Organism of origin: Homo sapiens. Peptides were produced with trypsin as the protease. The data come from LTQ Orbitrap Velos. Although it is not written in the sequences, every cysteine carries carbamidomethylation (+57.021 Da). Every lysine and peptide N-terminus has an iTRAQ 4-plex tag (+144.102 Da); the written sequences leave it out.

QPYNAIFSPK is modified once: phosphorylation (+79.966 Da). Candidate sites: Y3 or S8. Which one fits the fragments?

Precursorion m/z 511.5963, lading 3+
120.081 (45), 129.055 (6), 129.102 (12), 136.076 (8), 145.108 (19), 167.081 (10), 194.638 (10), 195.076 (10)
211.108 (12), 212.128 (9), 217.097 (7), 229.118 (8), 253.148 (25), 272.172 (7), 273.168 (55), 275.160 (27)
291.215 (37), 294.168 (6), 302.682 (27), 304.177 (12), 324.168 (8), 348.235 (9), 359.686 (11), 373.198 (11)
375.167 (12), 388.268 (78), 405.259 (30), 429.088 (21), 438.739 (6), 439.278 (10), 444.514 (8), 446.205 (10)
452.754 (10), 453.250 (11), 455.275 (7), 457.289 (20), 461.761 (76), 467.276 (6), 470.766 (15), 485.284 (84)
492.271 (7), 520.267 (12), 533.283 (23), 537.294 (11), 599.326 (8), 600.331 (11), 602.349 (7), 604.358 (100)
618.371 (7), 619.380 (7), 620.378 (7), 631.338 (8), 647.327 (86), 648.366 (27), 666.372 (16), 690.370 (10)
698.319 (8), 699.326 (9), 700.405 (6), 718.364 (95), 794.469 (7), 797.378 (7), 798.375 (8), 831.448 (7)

With the modification at S8, the peptide reads QPYNAIFS[Phospho]PK. The assignment to S8 agrees with b3 at 533.283, b4 at 647.327 and b5 at 718.364, while the assignment to Y3 does not.

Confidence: 99%
Fragment ions:
- 291.215: y1
- 388.268: y2
- 194.638: y2^2
- 273.168: b1
- 533.283: b3
- 647.327: b4
- 718.364: b5
- 831.448: b6
- 457.289: y3-98
- 604.358: y4-98
- 302.682: y4-98^2
- 690.370: a5
- 375.167: internal PYN
- 446.205: internal PYNA
- 120.081: imm F
- 136.076: imm Y
- 145.108: tag ion